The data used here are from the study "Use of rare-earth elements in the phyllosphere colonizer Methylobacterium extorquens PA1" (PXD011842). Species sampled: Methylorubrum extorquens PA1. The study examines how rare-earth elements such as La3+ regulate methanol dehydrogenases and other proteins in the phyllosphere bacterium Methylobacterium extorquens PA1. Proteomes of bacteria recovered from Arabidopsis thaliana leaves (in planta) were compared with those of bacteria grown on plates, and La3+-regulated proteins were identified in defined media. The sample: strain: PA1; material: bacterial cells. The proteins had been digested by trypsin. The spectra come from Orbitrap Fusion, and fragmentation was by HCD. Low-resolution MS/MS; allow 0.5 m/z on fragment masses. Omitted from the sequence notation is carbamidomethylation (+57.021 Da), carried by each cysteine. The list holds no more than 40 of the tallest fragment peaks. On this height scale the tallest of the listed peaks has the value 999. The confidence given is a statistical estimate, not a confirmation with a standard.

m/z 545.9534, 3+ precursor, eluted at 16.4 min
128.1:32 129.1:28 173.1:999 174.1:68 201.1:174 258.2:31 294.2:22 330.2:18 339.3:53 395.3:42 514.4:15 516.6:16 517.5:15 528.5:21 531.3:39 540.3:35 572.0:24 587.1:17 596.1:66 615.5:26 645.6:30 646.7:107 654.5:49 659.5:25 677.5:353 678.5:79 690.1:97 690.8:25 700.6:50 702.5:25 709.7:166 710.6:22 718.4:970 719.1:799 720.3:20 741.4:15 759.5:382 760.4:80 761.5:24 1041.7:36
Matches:
1) SIGSTGGRQDPGKTFK (prob. 0.99)
Precursor mass error: +0.5 ppm | Explained intensity: 63% | Taxon: Methylorubrum extorquens | Stretches of unproven order: S1-I2, G6-D10, P11-K13, F15-K16
Fragment assignments: y2 = 294.2, y3 = 395.3, y6 = 677.5, y6^2 = 339.3, y11^2 = 596.1, y12^2 = 646.7, y13^2 = 690.1, y14^2 = 718.4, b2 = 201.1, b3 = 258.2, y6-H2O = 659.5, y14-H2O^2 = 709.7, a2 = 173.1, parent-H2O^3 = 540.3, y6 iso1 = 678.5